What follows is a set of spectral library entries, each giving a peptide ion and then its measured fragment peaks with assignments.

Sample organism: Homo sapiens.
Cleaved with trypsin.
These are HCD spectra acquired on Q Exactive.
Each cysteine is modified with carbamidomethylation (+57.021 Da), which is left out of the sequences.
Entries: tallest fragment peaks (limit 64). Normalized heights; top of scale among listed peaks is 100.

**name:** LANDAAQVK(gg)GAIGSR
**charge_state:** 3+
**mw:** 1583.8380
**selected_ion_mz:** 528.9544
  Peak m/z    Abund % annotation
   101.072         10     imm(Q)
   102.056          4
   110.072          8
   115.051          5
   120.081          7
   129.103          9
   136.076          8
   141.103          5
   143.118          3
   147.113          5
   157.134         70         a2
   158.093          4     y1-NH3
   173.129          3
   175.119         13         y1
   185.129         40         b2
   186.088          5     int AN
   187.072          5     int DA
   200.103         11     int AQ
   217.562         13
   223.156          5
   230.078         25     int ND
   243.146          5  y5-H2O^2+
   244.166         13
   258.109          6    int DAA
   262.152          4         y2
   271.140         12    int AAQ
   284.088          6
   299.171          6         b3
   301.115         40    int AND
   302.146          4     y3-NH3
   319.173         41         y3
   327.130          5
   342.215          3 int VK(gg)
   355.126         10
   366.178          5
   370.210          4   int AAQV
   371.205          6 int K(gg)GA
   372.152         17   int ANDA
   373.219          8
   386.170          4   int DAAQ
   401.731         12      y7^2+
   414.199          5         b4
   426.163          5
   432.257         23         y4
   440.215          4
   451.266          9      y8^2+
   470.273          4 int QVK(gg)
   484.288          4 int K(gg)GAI
   485.237          4         b5
   493.792          4
   503.295         15         y5
   506.290          8  y9-H2O^2+
   550.815          4     y10^2+
   560.317        100         y6
   586.829          4
   643.845          7     y12^2+
   644.345          7 y12^2+ isotope
   679.867          4
   701.370          4
   736.886          4
   802.455         42         y7
   901.523         24         y8
  1029.581         14         y9
  1100.621         10        y10
$$$$
Certainty: very high, 99%

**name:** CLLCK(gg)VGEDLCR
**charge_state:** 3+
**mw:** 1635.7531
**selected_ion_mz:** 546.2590
  Peak m/z    Abund % annotation
   101.072          7
   102.056          8     imm(E)
   110.072         39
   115.051          9
   120.081         59
   123.081         11
   129.103         37
   130.087         18
   131.118         11
   133.044         27         a1
   136.076         24
   141.103         20
   143.118          8
   147.113         20
   155.118         12
   157.134          9
   159.077          9  int GE-CO
   161.039          7
   165.092          6
   169.098          6
   169.134          6
   171.113          6
   173.129          6
   175.119         36         y1
   183.113         16
   185.129          6
   187.072          8     int GE
   187.145         18
   189.160          8
   199.181          9  int LL-CO
   200.140          6
   201.123         21
   202.108          6
   215.139         10
   217.134         10
   227.176          7     int LL
   229.101         12
   233.132          7
   246.128        100         a2
   255.123          6
   257.096          7
   258.146          6
   260.197          6
   269.139         10
   271.140          8
   274.122         51         b2
   286.214          8
   288.204          6
   302.404          9
   314.219          7
   318.124          7     y2-NH3
   335.150         11         y2
   387.207         22         b3
   430.728          6
   448.235         32         y3
   472.784         12
   502.248          6 int CK(gg)V
   516.262          8 int LCK(gg)
   563.261         25         y4
   692.306         14         y5
   732.302          6     y6-NH3
   749.327         82         y6
   847.509         10
   848.396         23         y7
$$$$
Certainty: very high, 99%

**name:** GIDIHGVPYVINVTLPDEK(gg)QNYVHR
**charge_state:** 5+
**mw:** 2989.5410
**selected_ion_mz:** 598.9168
  Peak m/z    Abund % annotation
   110.072         15     imm(H)
   115.087         10
   120.081         10
   125.071          6
   129.103          7
   136.076         15     imm(Y)
   143.118         41         a2
   171.113         10         b2
   175.119         28         y1
   183.113          6
   185.165         13  int VI-CO
   186.124         18  int NV-CO
   187.144         15
   195.088          6     int HG
   213.087          6     int PD
   213.160          7     int VI
   214.119          9     int NV
   228.135         22     int IN
   233.129          8  int PY-CO
   256.145         12
   261.124         10     int PY
   284.140         16
   297.156         17      b6^2+
   312.178         23         y2
   315.166          6    int NVT
   327.203          6    int VIN
   332.693         15
   355.177         11
   360.192          7    int VPY
   395.219          6      b8^2+
   410.240          6
   411.248         19         y3
   423.200          6   int DIHG
   462.752          7
   467.230         12     y10^3+
   476.750          6      b9^2+
   511.782         12
   522.269         16
   526.285          6     b10^2+
   574.312          8         y4
   585.299          6  y8-H2O^2+
   589.824          5
   593.306          6         b6
   594.302          7      y8^2+
   643.320          7
   651.815          7      y9^2+
   664.379          7         a7
   675.360          7
   688.354         10         y5
   691.334          6 y10-H2O^2+
   691.831         13 y10-NH3^2+
   692.379         24         b7
   700.342        100     y10^2+
   730.354         10
   756.884         16     y11^2+
   782.378          5
   807.408         13     y12^2+
   816.414         11         y6
   843.440          8
   881.456          7
   914.475         24
   952.492         14         b9
  1051.559         13        b10
  1399.671          9        y10
$$$$
Certainty: very high, 99%